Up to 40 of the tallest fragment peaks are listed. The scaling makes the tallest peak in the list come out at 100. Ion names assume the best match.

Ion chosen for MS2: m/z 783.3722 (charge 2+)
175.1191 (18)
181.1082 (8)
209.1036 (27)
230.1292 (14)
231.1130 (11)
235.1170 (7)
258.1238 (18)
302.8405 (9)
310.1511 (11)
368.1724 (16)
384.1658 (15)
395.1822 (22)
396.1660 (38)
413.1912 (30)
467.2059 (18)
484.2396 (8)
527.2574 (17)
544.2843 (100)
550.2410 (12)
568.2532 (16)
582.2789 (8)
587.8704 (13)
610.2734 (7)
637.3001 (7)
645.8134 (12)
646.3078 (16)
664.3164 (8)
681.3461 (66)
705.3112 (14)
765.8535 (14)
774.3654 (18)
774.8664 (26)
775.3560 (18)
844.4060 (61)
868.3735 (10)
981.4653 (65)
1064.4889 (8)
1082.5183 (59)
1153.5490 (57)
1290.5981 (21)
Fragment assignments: y5 (544.2843); y6 (681.3461); y8 (981.4653); y7 (844.4060); y9 (1082.5183); y10 (1153.5490); b3-NH3 (396.1660); b3 (413.1912); internal HA (209.1036); p-NH3++ (774.8664); b3-H2O (395.1822); y11 (1290.5981); b4-NH3 (467.2059); b2-H2O (258.1238); y1 (175.1191); p-H2O++ (774.3654); y5-NH3 (527.2574); b5-NH3 (568.2532); b6-NH3 (705.3112); y11++ (645.8134); internal HAT (310.1511); b7-NH3 (868.3735); y9-H2O (1064.4889); y6-NH3 (664.3164); internal HA-CO (181.1082); b4 (484.2396); y11-NH3++ (637.3001); internal HP (235.1170)
Shortlist:
1. QFHATHYHPSNAR - 99%
Modifications: none
Chemical formula: C69H96N24O19
Calculated monoisotopic mass: 1564.7284 Da
Precursor mass error: +1.0 ppm
Cleavages seen: 8 of 12
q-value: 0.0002
From protein: Presequence protease, mitochondrial (PITRM1, Q5JRX3)
Organism: Homo sapiens

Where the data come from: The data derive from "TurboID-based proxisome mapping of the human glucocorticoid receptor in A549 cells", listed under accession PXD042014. The sample was sourced from Homo sapiens. Conditions of this sample: strain: A549; material: cells; extract: streptavidin pull-down of biotinylated proteins. Proteolysis: trypsin. Instrument: Q Exactive HF (fragmentation by HCD).